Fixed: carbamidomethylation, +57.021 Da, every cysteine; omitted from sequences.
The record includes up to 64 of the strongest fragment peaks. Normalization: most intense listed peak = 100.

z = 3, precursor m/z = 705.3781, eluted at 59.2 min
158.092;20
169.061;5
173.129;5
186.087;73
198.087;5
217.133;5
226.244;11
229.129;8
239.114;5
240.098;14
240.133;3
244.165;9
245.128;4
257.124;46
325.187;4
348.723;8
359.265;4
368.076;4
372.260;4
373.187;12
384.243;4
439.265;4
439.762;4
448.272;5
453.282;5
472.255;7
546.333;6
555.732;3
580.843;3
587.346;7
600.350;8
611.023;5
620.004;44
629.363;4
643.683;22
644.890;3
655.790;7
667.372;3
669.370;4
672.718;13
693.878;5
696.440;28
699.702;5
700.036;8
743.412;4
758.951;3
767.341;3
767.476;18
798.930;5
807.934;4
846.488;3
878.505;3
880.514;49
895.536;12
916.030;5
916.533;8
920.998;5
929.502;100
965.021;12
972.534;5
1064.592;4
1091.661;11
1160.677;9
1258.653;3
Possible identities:
* NAAPFQVKS[Phospho]PVQAPVQKPK, very strong
Modifications: phosphorylation on S9 | Elemental formula: C93H153N26O28P | Theoretical neutral mass: 2113.1085 Da | Precursor mass error: +1.9 ppm | Backbone bonds with an ion: 11 of 18 | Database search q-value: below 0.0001 | Neutral mass: 2113.112 Da
Annotation:
158.092;20 a2
169.061;5 b2-NH3
173.129;5 ?
186.087;73 b2
198.087;5 ?
217.133;5 internal-PF-CO
226.244;11 ?
229.129;8 a3
239.114;5 b3-H2O
240.098;14 b3-NH3
240.133;3 internal-AAP
244.165;9 y2
245.128;4 internal-PF
257.124;46 b3
325.187;4 internal-PVQ
348.723;8 y6^2+
359.265;4 ?
368.076;4 ?
372.260;4 y3
373.187;12 internal-PFQ
384.243;4 y7^2+
439.265;4 ?
439.762;4 y8-NH3^2+
448.272;5 y8^2+
453.282;5 internal-PVQK
472.255;7 internal-PFQV
546.333;6 y10^2+
555.732;3 ?
580.843;3 y11-H3PO4^2+
587.346;7 ?
600.350;8 internal-PFQVK
611.023;5 ?
620.004;44 y16^3+
629.363;4 ?
643.683;22 y17^3+
644.890;3 y12-H3PO4^2+
655.790;7 ?
667.372;3 ?
669.370;4 ?
672.718;13 precursor-H3PO4^3+
693.878;5 y12^2+
696.440;28 y6
699.702;5 precursor-NH3^3+
700.036;8 precursor-NH3^3+ iso1
743.412;4 y13^2+
758.951;3 ?
767.341;3 ?
767.476;18 y7
798.930;5 y14-NH3^2+
807.934;4 ?
846.488;3 ?
878.505;3 y8-NH3
880.514;49 y16-H3PO4^2+
895.536;12 y8
916.030;5 y17-H3PO4^2+
916.533;8 y17-H3PO4^2+ iso1
920.998;5 y16-NH3^2+
929.502;100 y16^2+
965.021;12 y17^2+
972.534;5 ?
1064.592;4 ?
1091.661;11 y10
1160.677;9 y11-H3PO4
1258.653;3 y11

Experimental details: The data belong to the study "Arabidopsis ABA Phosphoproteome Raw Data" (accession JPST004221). The sample was taken from Arabidopsis thaliana. Conditions of this sample: strain: Col-0; genotype: wild type; material: root; treatment: abscisic acid (ABA); dose: 50 µM; time: 0 min; extract: phosphopeptide enrichment (HAMMOC). Proteins were proteolysed with trypsin. Acquired on Q Exactive with HCD.